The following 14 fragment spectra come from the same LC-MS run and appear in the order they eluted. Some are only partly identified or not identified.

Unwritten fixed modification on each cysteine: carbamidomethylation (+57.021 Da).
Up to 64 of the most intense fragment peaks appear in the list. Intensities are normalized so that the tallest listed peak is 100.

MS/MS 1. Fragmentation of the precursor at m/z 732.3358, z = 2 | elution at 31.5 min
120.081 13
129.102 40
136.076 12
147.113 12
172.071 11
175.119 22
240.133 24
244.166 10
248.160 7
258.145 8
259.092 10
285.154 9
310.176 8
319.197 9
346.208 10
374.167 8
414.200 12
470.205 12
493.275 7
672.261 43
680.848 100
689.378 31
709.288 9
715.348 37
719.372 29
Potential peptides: not identified

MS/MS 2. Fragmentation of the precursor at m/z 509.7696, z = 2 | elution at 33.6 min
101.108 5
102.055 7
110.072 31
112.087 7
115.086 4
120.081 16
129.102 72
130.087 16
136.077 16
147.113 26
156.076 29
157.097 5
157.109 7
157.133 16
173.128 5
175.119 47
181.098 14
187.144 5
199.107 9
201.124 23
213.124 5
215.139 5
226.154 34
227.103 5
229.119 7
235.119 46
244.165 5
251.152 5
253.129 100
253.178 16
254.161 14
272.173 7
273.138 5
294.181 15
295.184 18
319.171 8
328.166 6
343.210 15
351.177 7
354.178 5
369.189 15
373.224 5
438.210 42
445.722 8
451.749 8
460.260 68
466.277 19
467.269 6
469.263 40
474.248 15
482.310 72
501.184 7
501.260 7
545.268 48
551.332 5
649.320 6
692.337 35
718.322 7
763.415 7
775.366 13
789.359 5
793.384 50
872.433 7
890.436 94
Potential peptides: {"KPTFPESGR": "95%"}
Residues whose order the peaks leave open: P5-E6, S7-G8
Interpreted peaks:
  101.108 a1+
  102.055 imm E
  112.087 imm R-NH3
  120.081 imm F
  157.109 y1-H2O+
  175.119 y1+
  226.154 b2+
  273.138 y5++
  319.171 y3+
  445.722 y8++
  501.260 precursor-NH3++
  545.268 y5+
  692.337 y6+
  775.366 y7-H2O+
  793.384 y7+
  872.433 y8-H2O+
  890.436 y8+

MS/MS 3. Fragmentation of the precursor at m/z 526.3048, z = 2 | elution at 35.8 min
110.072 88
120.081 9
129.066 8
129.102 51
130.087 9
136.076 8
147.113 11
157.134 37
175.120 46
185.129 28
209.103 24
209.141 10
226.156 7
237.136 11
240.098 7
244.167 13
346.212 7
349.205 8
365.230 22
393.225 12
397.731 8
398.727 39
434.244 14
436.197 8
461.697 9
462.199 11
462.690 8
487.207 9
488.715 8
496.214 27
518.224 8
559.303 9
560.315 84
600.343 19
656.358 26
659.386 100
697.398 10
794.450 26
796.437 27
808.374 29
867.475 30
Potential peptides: {"ALAHVTNVAR": "80%"}
Interpreted peaks:
  110.072 imm H
  157.134 a2+
  175.120 y1+
  185.129 b2+
  209.103 int(AH)
  209.141 int(HV-CO)
  237.136 int(HV)
  365.230 a4+
  393.225 b4+
  398.727 y7++
  434.244 y8++
  560.315 y5+
  659.386 y6+
  796.437 y7+
  867.475 y8+

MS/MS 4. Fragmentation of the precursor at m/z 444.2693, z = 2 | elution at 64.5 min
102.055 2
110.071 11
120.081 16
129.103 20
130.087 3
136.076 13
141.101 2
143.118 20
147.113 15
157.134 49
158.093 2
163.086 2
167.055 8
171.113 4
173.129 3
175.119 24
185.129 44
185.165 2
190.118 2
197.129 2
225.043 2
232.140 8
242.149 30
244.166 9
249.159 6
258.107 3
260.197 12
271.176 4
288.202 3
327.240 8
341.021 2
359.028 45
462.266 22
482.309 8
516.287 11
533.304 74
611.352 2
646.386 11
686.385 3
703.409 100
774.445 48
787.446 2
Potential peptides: {"ALGIASSIR": "95%"}
Residues whose order the peaks leave open: A1-L2
Interpreted peaks:
  143.118 int(LG-CO)
  157.134 a2+
  158.093 y1-NH3+
  171.113 int(LG)
  175.119 y1+
  185.129 b2+
  242.149 b3+
  271.176 y2-NH3+
  288.202 y2+
  462.266 y4+
  533.304 y5+
  646.386 y6+
  686.385 y7-NH3+
  703.409 y7+

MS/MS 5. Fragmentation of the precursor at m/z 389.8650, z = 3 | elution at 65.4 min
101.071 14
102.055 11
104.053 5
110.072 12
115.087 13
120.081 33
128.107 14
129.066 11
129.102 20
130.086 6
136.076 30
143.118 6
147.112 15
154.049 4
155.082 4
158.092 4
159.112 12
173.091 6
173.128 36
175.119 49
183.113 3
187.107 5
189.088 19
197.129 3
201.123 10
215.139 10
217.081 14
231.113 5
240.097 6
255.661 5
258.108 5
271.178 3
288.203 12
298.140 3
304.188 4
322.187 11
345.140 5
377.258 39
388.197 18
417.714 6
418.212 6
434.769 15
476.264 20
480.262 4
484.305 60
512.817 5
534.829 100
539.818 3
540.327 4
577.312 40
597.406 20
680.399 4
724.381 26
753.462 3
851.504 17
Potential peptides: no peptide assigned

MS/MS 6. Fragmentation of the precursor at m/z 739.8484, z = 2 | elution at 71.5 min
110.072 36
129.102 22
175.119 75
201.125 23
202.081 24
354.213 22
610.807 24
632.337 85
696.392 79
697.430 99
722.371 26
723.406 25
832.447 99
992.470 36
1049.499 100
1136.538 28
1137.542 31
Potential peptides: not identified

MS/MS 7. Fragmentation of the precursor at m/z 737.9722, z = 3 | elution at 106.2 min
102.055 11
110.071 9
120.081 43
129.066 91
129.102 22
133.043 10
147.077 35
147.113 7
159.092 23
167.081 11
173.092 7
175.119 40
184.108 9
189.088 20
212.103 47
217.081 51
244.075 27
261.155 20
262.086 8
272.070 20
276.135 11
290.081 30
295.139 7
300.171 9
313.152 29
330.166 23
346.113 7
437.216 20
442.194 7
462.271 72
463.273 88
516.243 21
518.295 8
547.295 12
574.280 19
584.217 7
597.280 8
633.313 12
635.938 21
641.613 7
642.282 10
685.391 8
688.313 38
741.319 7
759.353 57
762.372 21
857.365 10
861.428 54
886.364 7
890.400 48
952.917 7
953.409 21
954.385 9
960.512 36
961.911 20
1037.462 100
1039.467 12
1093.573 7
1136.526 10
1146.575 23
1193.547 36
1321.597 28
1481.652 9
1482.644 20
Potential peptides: unassigned

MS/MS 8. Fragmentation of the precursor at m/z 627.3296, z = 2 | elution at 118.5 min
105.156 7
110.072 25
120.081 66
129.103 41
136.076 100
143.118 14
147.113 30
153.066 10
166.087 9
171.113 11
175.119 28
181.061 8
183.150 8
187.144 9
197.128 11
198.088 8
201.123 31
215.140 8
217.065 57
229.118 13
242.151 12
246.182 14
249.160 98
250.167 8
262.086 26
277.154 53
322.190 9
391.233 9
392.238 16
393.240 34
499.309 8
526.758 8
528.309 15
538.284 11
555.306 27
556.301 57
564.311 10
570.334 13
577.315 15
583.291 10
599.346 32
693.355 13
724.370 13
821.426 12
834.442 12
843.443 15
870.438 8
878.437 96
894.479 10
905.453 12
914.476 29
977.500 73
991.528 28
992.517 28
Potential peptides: {"LYVGQELEFR": "98%"}
Residues whose order the peaks leave open: L1-Y2, L7-E8
Interpreted peaks:
  120.081 imm F
  136.076 imm Y
  175.119 y1+
  249.160 a2+
  277.154 b2+
  322.190 y2+
  564.311 y4+
  693.355 y5+
  821.426 y6+
  878.437 y7+
  914.476 b8-H2O+
  977.500 y8+

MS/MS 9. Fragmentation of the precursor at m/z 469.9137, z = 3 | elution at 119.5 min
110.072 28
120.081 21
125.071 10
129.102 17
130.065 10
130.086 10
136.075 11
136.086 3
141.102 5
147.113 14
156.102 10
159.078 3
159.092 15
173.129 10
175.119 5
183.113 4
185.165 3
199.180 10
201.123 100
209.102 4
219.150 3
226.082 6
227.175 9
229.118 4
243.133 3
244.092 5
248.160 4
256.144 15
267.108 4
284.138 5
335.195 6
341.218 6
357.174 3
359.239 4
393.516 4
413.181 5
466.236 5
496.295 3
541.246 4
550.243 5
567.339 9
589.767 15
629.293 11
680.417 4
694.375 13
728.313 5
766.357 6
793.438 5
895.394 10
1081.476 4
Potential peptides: unassigned

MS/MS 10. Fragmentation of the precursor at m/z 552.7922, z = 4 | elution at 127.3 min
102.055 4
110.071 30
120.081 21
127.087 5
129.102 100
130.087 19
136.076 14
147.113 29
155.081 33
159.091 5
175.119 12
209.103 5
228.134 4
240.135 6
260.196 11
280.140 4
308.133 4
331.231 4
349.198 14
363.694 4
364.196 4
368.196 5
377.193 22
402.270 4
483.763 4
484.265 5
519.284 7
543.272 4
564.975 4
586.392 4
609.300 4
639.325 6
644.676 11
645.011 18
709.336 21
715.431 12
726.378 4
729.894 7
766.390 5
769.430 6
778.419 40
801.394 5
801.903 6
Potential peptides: no reliable match

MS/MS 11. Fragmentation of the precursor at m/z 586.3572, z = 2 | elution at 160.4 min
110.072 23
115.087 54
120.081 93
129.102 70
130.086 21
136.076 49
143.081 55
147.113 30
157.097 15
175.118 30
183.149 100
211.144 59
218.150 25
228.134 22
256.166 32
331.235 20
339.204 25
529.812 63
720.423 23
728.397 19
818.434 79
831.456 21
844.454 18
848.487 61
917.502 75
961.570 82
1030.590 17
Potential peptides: {"LPLQEFLLAK": "99%"}
Residues whose order the peaks leave open: E5-F6
Interpreted peaks:
  120.081 imm F
  129.102 y1-H2O+
  130.086 y1-NH3+
  147.113 y1+
  183.149 a2+
  211.144 b2+
  218.150 y2+
  331.235 y3+
  339.204 int(PLQ)
  529.812 y9++
  720.423 y6+
  728.397 b6+
  831.456 y7-NH3+
  848.487 y7+
  961.570 y8+

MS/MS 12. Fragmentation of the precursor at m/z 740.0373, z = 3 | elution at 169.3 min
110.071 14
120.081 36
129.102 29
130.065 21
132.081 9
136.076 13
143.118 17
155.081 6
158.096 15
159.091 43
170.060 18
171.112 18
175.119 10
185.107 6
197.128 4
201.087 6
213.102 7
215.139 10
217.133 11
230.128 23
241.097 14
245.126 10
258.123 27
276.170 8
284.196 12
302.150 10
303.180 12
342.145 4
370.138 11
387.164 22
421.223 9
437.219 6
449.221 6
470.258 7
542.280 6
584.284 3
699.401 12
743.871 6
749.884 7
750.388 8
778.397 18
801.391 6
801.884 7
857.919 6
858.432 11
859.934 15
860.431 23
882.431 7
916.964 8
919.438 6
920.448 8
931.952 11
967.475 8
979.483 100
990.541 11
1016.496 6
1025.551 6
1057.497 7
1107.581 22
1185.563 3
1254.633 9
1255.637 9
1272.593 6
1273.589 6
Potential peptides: no reliable match

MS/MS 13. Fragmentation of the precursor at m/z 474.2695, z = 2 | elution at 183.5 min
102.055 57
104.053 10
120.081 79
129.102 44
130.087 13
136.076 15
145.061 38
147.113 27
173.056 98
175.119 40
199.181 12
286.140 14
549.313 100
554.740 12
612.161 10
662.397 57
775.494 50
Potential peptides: {"DGLLRM[+15.9949]VK": "70%"}
Interpreted peaks:
  104.053 imm M
  129.102 y1-H2O+
  130.087 y1-NH3+
  145.061 a2+
  147.113 y1+
  173.056 b2+
  286.140 b3+
  549.313 y4+
  662.397 y5+
  775.494 y6+

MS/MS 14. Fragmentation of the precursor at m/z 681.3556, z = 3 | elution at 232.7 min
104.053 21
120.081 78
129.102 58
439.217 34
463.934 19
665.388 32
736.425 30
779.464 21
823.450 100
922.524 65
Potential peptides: {"DMKPETFASLVSAILYEK": "90%"}
Residues whose order the peaks leave open: D1-L10, Y16-K18
Interpreted peaks:
  104.053 imm M
  120.081 imm F
  129.102 y1-H2O+
  439.217 y3+
  665.388 y5+
  736.425 y6+
  823.450 y7+
  922.524 y8+

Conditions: Protease: trypsin. For these measurements the instrument was Q Exactive.